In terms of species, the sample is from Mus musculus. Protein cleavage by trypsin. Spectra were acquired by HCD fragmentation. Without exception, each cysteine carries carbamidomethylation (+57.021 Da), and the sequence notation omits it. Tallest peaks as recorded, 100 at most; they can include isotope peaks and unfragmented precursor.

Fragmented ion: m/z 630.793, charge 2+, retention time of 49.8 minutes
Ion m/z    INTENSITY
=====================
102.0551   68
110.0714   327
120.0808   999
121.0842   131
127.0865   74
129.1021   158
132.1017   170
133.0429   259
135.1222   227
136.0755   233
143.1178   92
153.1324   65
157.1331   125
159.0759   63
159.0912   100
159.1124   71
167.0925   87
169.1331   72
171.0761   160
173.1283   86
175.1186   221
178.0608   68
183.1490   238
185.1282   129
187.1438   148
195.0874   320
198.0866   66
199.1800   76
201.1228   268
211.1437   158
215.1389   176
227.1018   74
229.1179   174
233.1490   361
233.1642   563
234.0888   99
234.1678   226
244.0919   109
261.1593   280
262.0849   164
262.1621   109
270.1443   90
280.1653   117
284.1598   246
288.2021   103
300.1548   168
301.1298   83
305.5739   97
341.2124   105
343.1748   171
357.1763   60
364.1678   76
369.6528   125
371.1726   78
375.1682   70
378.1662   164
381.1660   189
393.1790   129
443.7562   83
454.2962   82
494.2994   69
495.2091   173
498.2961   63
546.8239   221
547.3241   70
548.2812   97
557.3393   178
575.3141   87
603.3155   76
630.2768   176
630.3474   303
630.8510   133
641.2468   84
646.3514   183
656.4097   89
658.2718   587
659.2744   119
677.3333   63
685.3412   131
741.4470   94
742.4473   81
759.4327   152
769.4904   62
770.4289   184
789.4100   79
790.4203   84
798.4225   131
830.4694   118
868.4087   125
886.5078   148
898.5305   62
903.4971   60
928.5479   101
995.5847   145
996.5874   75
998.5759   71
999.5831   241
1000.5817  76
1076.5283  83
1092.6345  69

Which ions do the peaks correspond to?
132.1017 is y1+ +L, 233.1490 is y2+ +T, 393.1790 is y3+ +C, 603.3155 is y5+ +PL, 195.0874 is b2+ +GH, 381.1660 is b3+ +W, 495.2091 is b4+ +N, 658.2718 is b5+ +Y, 378.1662 is b6++ +P, 868.4087 is b7+ +L, 215.1389 is y2-H2O+, 375.1682 is y3-H2O+, 641.2468 is b5-NH3+, 369.6528 is b6-NH3++, 167.0925 is a2+, 630.2768 is a5+, 371.1726 is int(PLC), 110.0714 is imm(H), 133.0429 is imm(C(cam)), 136.0755 is imm(Y), 159.0912 is imm(W), 659.2744 is b5+ 13C

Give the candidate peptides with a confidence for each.
#1 GHWNYPLCTL - 99%

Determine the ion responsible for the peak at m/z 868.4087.
m/z 868.4087 represents b7+, namely the first 7 residues (GHWNYPL), charge 1+.

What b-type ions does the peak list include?
b2, b3, b4, b5, b6 and b7.

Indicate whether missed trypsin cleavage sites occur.
No.

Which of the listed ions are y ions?
y1, y2, y3 and y5.